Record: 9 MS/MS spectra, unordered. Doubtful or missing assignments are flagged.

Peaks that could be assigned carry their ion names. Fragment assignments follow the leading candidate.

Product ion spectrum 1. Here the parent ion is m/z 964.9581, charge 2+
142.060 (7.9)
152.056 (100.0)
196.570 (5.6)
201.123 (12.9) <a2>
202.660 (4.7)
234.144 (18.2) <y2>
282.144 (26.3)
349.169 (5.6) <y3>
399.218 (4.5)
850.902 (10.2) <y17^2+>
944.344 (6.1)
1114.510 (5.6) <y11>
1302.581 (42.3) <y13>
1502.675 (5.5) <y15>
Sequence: EVPTTVSTNTSSAAYAN(+0.98)SK
Estimated probability: 0.85
Next best: something unlisted - 0.15
Formula: C80H129N21O34
Explained intensity: 39%
Protein: Uncharacterized protein ZK643.5 (ZK643.5, P30651)
Stretches of unproven order: E1-V2, P3-T4, T5-V6, S7-T8, N9-A16, S18-K19

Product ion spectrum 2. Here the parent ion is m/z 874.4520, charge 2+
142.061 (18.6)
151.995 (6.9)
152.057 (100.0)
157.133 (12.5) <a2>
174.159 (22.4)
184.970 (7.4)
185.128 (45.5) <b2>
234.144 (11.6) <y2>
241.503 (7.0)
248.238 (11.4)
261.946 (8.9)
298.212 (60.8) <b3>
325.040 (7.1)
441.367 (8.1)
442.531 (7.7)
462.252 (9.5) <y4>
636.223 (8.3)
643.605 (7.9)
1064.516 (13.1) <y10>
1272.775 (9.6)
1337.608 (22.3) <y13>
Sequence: ALLLSDAGTDTEVVESK
Estimated probability: 0.90
Formula: C74H126N18O30
Explained intensity: 43%
Protein: Midasin (CELE_F55F10.1, L8E6W9)
Stretches of unproven order: A1-L2, S5-A7, G8-V13, V14-E15, S16-K17

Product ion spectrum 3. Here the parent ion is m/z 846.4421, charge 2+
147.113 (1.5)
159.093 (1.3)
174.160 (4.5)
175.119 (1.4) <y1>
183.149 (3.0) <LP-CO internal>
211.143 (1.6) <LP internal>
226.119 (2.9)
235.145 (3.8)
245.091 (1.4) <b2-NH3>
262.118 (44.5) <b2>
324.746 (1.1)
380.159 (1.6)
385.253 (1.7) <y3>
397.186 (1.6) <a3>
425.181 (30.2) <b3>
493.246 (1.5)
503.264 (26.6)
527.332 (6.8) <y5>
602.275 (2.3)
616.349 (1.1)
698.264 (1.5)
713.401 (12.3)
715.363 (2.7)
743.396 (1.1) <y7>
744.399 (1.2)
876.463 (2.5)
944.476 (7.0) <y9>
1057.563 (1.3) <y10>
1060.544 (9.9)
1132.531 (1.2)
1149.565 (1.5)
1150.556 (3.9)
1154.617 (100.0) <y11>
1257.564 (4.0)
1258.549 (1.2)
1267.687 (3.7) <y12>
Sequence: FNYLPLSNTDAAPIR
Estimated probability: 0.99
Formula: C77H118N20O23
Explained intensity: 70%
Protein: Propionyl-CoA carboxylase beta chain, mitochondrial (pccb-1, Q20676)
Specificity: one end was not made by the enzyme
Stretches of unproven order: F1-N2, S7-N8, T9-D10, P13-I14

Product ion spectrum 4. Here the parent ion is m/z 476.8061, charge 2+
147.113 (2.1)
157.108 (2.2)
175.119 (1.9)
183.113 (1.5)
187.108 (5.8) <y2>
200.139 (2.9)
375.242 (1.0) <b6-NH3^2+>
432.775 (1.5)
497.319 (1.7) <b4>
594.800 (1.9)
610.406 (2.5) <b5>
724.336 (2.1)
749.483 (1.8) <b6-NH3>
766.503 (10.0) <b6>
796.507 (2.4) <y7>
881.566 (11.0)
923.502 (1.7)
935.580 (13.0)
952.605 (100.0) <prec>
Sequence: RQVLIRPA
Estimated probability: 0.99
Formula: C42H77N15O10
Explained intensity: 75%
Specificity: one end was not made by the enzyme
Stretches of unproven order: Q2-L4, P7-A8

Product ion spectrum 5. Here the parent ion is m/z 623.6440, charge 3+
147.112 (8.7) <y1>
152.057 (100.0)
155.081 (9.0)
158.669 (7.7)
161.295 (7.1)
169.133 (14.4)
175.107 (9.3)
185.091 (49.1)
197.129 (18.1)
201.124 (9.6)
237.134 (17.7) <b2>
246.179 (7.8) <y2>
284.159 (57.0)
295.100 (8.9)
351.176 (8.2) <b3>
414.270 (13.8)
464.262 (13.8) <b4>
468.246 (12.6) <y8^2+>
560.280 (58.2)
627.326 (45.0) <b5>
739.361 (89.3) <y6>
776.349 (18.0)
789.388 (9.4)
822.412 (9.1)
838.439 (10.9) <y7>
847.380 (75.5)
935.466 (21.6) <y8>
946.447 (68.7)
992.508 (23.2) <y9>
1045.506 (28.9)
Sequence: VHNLYYSGPVYNN(+0.98)TVK
Estimated probability: 0.50
Next best: VHNLYYSGPVYN(+0.98)NTVK - 0.45
The doubt is over which residue is modified.
Protein: Putative ATP synthase subunit f, mitochondrial (R53.4, Q22021)

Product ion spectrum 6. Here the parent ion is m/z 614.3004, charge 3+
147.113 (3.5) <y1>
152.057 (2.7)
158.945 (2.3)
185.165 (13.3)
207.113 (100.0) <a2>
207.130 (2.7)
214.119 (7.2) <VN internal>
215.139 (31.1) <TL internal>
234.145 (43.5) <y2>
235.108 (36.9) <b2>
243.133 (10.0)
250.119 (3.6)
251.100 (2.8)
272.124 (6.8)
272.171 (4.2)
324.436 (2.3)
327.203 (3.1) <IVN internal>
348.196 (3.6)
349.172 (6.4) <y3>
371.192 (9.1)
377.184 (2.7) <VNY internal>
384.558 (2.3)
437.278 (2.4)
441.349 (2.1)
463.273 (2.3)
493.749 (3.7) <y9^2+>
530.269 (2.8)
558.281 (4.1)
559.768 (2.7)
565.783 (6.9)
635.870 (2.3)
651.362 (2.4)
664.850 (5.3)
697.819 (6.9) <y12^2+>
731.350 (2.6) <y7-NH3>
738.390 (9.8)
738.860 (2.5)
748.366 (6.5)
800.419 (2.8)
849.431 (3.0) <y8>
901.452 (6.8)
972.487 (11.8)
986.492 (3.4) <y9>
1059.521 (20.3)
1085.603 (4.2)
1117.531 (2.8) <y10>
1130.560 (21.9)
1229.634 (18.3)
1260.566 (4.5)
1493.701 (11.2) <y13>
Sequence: SFIVNYMHTQGTLN(+0.98)SK
Estimated probability: 0.99
Formula: C81H125N21O26S
Explained intensity: 56%
Protein: Regulator of nonsense transcripts 1 (smg-2, O76512)
Stretches of unproven order: S1-F2, N5-Y6, T9-L13

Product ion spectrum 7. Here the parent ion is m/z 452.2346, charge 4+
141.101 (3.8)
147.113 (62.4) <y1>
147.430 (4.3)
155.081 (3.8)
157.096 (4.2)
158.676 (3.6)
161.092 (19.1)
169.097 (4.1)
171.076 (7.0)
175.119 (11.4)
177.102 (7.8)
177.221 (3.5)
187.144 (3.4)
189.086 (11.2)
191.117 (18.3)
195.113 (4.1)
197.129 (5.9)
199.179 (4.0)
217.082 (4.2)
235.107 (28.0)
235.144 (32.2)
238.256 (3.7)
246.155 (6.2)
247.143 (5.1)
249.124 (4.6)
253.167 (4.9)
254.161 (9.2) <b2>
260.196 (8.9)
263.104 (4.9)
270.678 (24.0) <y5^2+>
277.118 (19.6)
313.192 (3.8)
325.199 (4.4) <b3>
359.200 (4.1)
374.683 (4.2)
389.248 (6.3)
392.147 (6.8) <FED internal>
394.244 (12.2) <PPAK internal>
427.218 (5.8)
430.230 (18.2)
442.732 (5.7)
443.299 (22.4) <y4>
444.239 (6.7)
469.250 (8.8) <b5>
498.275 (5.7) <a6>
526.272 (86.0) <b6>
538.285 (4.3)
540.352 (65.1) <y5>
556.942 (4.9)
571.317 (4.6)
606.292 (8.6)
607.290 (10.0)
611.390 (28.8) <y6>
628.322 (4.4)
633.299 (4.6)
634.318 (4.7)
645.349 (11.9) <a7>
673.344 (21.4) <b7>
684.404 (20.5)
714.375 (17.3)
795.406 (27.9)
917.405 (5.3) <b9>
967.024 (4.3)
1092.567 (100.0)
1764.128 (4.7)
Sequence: RPASGGFEDFEAPPAKK isolated at M+2
Estimated probability: 0.99
Formula: C81H122N22O25
Explained intensity: 42%
Protein: DNA repair protein brc-2 (brc-2, G5EG86)
Stretches of unproven order: R1-P2, S4-G5, E8-D9, F10-E11, P14-K16

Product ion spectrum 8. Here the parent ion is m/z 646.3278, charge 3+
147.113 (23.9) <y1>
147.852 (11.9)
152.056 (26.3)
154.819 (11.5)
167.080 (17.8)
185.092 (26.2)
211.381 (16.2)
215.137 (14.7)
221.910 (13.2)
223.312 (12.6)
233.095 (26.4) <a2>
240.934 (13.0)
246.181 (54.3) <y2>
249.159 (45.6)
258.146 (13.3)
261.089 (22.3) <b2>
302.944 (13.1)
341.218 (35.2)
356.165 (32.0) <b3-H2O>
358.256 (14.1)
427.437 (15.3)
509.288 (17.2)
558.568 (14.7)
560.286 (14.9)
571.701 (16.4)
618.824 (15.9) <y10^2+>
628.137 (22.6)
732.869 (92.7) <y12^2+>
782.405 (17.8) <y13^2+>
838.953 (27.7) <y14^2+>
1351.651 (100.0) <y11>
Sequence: EMIVIN(+0.98)RDSQFLEDVK
Estimated probability: 0.70
Next best: EMIVINRDSQ(+0.98)FLEDVK - 0.15; something unlisted - 0.15
The doubt is over which residue is modified.
Protein: Isoleucine--tRNA ligase, cytoplasmic (iars-1, Q21926)

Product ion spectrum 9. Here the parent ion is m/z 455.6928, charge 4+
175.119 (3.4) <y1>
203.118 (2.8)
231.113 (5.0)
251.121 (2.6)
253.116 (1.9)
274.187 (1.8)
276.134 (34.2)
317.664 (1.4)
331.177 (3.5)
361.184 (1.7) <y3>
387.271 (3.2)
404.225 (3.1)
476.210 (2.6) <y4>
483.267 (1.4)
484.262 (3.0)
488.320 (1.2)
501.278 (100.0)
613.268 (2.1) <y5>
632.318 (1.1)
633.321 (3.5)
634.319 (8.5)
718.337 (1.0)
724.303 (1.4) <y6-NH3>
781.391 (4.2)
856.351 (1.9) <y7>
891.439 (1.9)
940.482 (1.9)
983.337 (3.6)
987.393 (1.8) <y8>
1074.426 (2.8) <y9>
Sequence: GMHIGSYSMDQHN(+0.98)GER
Estimated probability: 0.90
Formula: C73H110N24O27S2
Explained intensity: 8%
Protein: Piwi domain-containing protein (csr-1, H2KZD5)
Stretches of unproven order: G1-Y7, D10-Q11, G14-E15

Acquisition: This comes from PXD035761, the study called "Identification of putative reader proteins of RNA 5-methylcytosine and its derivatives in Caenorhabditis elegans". The origin of the sample is Caenorhabditis elegans. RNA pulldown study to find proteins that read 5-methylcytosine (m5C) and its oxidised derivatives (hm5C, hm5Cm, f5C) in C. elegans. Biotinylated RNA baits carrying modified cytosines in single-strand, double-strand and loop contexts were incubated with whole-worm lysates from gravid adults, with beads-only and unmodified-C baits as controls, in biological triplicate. The proteins were cleaved with trypsin. Instrument: Q Exactive. These are deconvoluted peaks, so an ion of higher charge, the precursor included, can appear at its 1+ m/z.